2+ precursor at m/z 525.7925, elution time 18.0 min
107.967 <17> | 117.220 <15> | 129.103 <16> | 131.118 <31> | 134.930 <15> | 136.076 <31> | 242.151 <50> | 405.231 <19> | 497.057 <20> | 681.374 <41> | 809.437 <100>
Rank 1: IQQYISHR[Label:13C(6)] - leaning, 70%
Annotated peaks: Y immonium at 136.076 | b2+ at 242.151 | y3+ at 405.231 | y5+ at 681.374 | y6+ at 809.437

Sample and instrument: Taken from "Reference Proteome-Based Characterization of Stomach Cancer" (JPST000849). Source organism: Homo sapiens. Quantitative proteomic characterization of stomach (gastric) cancer cell lines using a SILAC-labelled reference proteome as an internal standard. Several gastric cancer cell lines (SNU-1, SNU-5, SNU-16, MKN-45, MKN-74) were analysed with replicates and peptide fractionation. Conditions of this sample: strain: SNU-1; material: cells; health: stomach cancer; fraction: fraction 7. Digestion protease: trypsin. Fragmentation: HCD; instrument: Q Exactive.